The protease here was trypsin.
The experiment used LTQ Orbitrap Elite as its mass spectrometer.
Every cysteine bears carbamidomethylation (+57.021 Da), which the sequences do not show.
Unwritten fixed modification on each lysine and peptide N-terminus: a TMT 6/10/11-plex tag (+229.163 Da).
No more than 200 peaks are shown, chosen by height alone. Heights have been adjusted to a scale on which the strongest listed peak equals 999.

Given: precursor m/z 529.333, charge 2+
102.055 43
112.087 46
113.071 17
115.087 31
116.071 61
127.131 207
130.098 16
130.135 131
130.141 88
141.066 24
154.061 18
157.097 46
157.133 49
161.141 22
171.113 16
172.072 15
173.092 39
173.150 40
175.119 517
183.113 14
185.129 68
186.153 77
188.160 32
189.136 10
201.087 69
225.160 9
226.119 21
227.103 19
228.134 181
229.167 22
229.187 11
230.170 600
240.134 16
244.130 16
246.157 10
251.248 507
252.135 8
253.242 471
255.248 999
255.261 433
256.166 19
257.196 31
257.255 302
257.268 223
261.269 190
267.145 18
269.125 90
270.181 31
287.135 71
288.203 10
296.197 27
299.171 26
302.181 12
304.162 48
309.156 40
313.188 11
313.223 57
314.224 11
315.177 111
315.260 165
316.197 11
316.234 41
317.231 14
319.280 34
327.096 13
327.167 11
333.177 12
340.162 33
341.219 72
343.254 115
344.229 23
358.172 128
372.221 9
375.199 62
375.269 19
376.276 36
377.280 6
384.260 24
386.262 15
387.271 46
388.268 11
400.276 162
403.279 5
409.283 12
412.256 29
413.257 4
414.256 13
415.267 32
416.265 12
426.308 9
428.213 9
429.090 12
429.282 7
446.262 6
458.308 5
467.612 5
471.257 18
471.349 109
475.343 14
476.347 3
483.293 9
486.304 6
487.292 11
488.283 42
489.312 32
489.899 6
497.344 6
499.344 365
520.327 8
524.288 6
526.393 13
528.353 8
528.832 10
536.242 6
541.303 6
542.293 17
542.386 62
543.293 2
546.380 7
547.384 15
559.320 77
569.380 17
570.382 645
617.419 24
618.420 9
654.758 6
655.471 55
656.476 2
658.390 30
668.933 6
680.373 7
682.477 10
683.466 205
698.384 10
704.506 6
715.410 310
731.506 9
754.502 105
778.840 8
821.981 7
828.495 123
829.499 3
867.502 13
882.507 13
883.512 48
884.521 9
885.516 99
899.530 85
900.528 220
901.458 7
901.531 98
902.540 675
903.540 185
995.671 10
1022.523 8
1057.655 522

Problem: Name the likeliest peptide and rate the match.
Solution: IGVAIAER
Conf.: 99%

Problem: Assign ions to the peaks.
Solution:
- 175.119: y(1) +R
- 304.162: y(2) +E
- 375.199: y(3) +A
- 488.283: y(4) +I
- 559.320: y(5) +A
- 658.390: y(6) +V
- 715.410: y(7) +G
- 343.254: b(1) +I
- 400.276: b(2) +G
- 499.344: b(3) +V
- 570.382: b(4) +A
- 683.466: b(5) +I
- 754.502: b(6) +A
- 287.135: y(2)-NH3
- 358.172: y(3)-NH3
- 471.257: y(4)-NH3
- 542.293: y(5)-NH3
- 698.384: y(7)-NH3
- 315.260: a(1)
- 471.349: a(3)
- 542.386: a(4)
- 655.471: a(5)
- 520.327: parent-H2O^2+
- 1057.655: parent
- 228.134: int(GVA)
- 256.166: int(AIA)
- 341.219: int(GVAI)
- 102.055: imm. E
- 112.087: imm. R-NH3
- 230.170: cleaved tag
- 127.131: tag reporter
- 130.135: tag reporter
- 130.141: tag reporter
- 543.293: y(5)-NH3 isotope
- 656.476: a(5) isotope

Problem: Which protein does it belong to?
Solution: Glyoxylate reductase/hydroxypyruvate reductase (A0A3Q2GP95), residues 194 to 201.

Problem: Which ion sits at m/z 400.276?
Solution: m/z 400.276 is assigned as b(2), that is, the first 2 residues (IG), charge 1+.

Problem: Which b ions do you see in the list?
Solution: b1, b2, b3, b4, b5 and b6.